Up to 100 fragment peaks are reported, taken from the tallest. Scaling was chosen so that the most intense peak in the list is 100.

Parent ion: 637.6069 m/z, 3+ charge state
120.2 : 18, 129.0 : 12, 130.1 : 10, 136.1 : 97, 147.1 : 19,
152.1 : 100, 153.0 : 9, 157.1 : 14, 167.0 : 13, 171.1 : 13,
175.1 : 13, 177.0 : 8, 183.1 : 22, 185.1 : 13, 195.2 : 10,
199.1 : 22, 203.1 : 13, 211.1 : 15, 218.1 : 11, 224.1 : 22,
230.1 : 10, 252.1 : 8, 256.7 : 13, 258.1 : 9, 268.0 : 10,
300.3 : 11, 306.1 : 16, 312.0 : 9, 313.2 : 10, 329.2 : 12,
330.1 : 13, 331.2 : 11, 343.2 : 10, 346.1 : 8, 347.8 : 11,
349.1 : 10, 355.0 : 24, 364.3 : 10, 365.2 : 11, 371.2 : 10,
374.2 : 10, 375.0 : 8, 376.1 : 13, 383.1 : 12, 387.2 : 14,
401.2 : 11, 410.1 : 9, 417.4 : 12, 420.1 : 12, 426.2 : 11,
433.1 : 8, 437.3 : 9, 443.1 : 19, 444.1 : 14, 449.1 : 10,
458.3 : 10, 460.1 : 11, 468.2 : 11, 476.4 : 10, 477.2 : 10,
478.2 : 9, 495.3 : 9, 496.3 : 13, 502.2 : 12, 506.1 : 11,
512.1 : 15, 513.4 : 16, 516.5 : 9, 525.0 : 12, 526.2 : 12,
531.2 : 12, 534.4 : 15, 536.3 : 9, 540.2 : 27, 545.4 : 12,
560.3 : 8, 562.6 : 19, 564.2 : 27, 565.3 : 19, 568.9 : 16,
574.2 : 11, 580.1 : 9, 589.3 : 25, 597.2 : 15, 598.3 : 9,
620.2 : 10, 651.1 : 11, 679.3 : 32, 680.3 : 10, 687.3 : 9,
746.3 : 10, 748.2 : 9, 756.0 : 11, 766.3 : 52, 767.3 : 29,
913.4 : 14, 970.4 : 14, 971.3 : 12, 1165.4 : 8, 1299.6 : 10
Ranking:
1. ESSPLYS[+79.9663]PGFSDSTSAAK	very likely
2. ESS[+79.9663]PLYSPGFSDSTSAAK	long shot
The fragments leave the site open.
Modified residues: phosphorylation on S7 | Molecular formula: C79H120N19O34P | Precursor error: +0.3 ppm | Backbone bonds with an ion: 11 of 17 | Organism: Mus musculus | Observed mass: 1909.799 Da | Residues the ladder does not order: E1-P4, L5-S7, S15-A16
Fragment annotation for the leading candidate: 129.0 (y1-H2O) | 136.1 (Imm-Y) | 147.1 (y1) | 218.1 (y2) | 376.1 (y4) | 383.1 (b4-H2O) | 401.2 (b4) | 477.2 (y5) | 534.4 (y11++) | 564.2 (y6) | 679.3 (y7) | 680.3 (y7 isotope) | 746.3 (b7-H3PO4) | 756.0 (y14++) | 766.3 (y8) | 767.3 (y8 isotope) | 913.4 (y9) | 970.4 (y10) | 1299.6 (y13-H3PO4)

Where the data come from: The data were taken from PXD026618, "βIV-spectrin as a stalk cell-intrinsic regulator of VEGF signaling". Material from Mus musculus was analysed. Sample conditions: material: endothelial cells; extract: phosphopeptide enrichment, TiO2. Spectra were acquired on Orbitrap Fusion Lumos. Fragment tolerance: 0.5 m/z.